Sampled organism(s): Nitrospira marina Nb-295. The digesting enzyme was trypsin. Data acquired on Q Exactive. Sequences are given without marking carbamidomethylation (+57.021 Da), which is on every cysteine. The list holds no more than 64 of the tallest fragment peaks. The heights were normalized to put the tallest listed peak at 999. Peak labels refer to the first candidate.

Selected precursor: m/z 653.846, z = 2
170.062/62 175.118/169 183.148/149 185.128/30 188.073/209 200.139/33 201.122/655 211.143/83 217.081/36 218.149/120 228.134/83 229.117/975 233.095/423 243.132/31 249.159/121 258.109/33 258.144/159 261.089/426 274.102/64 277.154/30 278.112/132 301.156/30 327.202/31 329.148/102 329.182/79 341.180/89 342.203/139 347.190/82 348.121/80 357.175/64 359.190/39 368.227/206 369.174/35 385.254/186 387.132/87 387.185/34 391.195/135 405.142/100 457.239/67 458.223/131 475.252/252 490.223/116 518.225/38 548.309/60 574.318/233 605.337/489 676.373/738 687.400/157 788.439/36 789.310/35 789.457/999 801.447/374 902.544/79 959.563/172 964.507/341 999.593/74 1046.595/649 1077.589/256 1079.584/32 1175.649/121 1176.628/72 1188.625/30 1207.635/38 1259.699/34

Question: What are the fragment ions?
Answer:
ion	m/z
y1	175.118
internal PL-28	183.148
internal IA	185.128
internal PL	211.143
a2	233.095
internal TGV	258.144
b2	261.089
y3-17	368.227
y3	385.254
internal ETGV	387.185
b5	518.225
y5	605.337
y6	676.373
y7	789.457
y10	1046.595

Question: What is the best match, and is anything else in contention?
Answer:
1) METGVIAGYPLR | 0.99